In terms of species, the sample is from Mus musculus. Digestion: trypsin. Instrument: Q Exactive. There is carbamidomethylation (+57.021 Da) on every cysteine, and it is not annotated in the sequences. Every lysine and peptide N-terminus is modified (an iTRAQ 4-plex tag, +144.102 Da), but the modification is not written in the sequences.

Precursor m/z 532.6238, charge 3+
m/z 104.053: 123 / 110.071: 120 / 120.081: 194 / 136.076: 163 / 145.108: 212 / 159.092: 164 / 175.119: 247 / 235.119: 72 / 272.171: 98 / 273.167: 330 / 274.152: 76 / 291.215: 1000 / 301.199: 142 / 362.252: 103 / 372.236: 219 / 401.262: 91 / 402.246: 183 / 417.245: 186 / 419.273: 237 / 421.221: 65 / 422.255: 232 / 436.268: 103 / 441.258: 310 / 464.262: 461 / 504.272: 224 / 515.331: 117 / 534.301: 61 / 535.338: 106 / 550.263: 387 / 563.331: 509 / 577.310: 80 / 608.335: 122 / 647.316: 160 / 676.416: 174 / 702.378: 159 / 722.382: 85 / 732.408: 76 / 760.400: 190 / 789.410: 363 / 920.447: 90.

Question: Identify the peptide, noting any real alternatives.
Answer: GVYVLMSGLDLER
P(correct): 0.99

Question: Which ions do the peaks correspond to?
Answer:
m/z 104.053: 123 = imm. M / 110.071: 120 = unassigned / 120.081: 194 = unassigned / 136.076: 163 = imm. Y / 145.108: 212 = whole tag / 159.092: 164 = unassigned / 175.119: 247 = y1 / 235.119: 72 = unassigned / 272.171: 98 = unassigned / 273.167: 330 = unassigned / 274.152: 76 = unassigned / 291.215: 1000 = unassigned / 301.199: 142 = b2 / 362.252: 103 = unassigned / 372.236: 219 = unassigned / 401.262: 91 = unassigned / 402.246: 183 = unassigned / 417.245: 186 = y3 / 419.273: 237 = unassigned / 421.221: 65 = unassigned / 422.255: 232 = unassigned / 436.268: 103 = a3 / 441.258: 310 = unassigned / 464.262: 461 = b3 / 504.272: 224 = unassigned / 515.331: 117 = unassigned / 534.301: 61 = unassigned / 535.338: 106 = a4 / 550.263: 387 = unassigned / 563.331: 509 = b4 / 577.310: 80 = unassigned / 608.335: 122 = unassigned / 647.316: 160 = unassigned / 676.416: 174 = b5 / 702.378: 159 = y6 / 722.382: 85 = unassigned / 732.408: 76 = unassigned / 760.400: 190 = unassigned / 789.410: 363 = y7 / 920.447: 90 = y8.

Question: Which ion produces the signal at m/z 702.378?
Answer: m/z 702.378 is y6: the last 6 residues (GLDLER), charge 1+.

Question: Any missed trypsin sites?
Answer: None.

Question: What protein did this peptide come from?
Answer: Isovaleryl-CoA dehydrogenase, mitochondrial (Ivd, Q9JHI5), residues 273 to 285.

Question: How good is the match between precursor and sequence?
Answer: theoretical_mz=532.6243; error=-0.9 ppm.